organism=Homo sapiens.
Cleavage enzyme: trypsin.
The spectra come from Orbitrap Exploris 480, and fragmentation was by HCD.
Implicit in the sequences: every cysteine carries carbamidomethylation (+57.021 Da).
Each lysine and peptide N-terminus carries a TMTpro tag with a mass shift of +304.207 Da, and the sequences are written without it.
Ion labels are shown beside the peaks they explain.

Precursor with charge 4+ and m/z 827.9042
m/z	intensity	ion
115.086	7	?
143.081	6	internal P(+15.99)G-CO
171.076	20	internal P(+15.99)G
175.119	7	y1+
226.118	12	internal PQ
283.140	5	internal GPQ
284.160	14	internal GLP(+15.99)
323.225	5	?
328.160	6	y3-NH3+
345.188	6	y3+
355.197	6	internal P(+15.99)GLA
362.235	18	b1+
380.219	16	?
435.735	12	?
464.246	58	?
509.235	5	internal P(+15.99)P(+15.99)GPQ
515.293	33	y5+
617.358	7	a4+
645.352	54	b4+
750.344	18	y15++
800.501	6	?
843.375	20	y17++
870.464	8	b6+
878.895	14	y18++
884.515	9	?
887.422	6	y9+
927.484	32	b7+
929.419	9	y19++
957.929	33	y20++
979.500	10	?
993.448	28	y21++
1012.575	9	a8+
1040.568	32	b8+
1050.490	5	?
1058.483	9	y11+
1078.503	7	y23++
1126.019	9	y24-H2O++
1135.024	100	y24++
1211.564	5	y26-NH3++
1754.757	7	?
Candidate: GP(+15.99)P(+15.99)GPQGLP(+15.99)GLAGTAGEP(+15.99)GRDGNP(+15.99)GSDGLP(+15.99)GR (0.70)